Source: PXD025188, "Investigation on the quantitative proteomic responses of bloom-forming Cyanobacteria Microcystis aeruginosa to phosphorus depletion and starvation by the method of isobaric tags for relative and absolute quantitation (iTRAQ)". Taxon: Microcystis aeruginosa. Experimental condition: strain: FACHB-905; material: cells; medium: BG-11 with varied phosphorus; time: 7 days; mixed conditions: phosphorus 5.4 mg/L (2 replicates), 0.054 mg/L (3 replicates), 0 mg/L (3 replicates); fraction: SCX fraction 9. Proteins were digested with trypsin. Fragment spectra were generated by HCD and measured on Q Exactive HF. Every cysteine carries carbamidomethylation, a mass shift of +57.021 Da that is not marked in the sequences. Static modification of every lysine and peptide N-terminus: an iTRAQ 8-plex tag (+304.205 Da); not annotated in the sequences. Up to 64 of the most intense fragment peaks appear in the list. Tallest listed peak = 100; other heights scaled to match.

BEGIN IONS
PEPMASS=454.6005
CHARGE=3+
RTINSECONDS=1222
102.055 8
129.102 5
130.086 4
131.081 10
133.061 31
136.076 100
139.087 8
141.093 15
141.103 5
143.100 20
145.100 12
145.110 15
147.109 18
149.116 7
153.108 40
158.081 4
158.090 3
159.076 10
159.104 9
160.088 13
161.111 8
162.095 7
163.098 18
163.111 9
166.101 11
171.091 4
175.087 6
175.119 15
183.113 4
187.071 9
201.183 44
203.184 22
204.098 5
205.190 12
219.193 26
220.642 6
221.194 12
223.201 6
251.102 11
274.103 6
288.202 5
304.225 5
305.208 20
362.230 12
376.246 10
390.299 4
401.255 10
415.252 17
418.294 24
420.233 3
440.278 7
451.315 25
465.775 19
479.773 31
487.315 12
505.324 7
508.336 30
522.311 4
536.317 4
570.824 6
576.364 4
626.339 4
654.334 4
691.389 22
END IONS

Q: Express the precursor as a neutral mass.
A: It is 1360.780 Da, since (m/z − 1.00728) × 3 gives that value.

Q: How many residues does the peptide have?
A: Residues: 7.

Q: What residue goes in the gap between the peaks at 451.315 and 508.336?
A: Measured gap 57.021 versus residue mass 57.021: a match to glycine (G).

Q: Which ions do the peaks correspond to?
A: 136.076 is Y immonium; 508.336 is y2; 451.315 is y1; 418.294 is b1; 691.389 is b4; 305.208 is tag ion; 487.315 is b2-H2O; 505.324 is b2; 274.103 is internal SAD; 390.299 is a1; 576.364 is b3; 420.233 is y5-H2O++

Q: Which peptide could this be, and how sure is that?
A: LSADYGK
Match confidence: very strong

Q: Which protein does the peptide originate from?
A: Aldehyde dehydrogenase (MAE_01980, B0JM03), residues 280 to 286.